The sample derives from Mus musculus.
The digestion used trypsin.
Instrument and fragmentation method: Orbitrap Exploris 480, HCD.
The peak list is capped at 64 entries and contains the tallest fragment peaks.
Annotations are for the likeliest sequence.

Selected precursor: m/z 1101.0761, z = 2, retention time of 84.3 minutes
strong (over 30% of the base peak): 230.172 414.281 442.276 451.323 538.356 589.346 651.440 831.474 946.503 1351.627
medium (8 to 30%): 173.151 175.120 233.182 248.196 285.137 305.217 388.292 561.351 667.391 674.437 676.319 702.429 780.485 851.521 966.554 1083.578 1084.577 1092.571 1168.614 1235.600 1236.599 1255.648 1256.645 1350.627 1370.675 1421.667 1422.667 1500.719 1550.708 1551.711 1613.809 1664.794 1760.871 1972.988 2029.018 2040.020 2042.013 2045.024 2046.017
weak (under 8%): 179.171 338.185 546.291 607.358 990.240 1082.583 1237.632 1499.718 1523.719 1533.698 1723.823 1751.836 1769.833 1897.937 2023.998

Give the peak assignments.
{"y1+": 451.323, "y2+": 538.356, "y3+": 651.440, "y4+": 780.485, "y5+": 851.521, "y6+": 966.554, "y8+": 1168.614, "y9+": 1255.648, "y10+": 1370.675, "y11+": 1499.718, "b1+": 442.276, "b2+": 589.346, "b3+": 702.429, "b4+": 831.474, "b5+": 946.503, "b8+": 1235.600, "b9+": 1350.627, "b10+": 1421.667, "b11+": 1550.708, "y9-H2O+": 1237.632, "a1+": 414.281, "a2+": 561.351, "a3+": 674.437, "precursor-NH3++": 1092.571, "tag ion": 305.217, "y9+ M+1": 1256.645, "b10+ M+1": 1422.667, "y11+ M+1": 1500.719}

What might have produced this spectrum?
(+304.21)-HFLEDSSDDAELSK(+304.21)
Match probability: 0.99

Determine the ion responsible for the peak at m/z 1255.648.
The signal at m/z 1255.648 corresponds to y9+, namely the last 9 residues (SSDDAELSK), charge 1+.

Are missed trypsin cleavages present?
It has none.

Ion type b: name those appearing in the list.
b1, b2, b3, b4, b5, b8, b9, b10 and b11.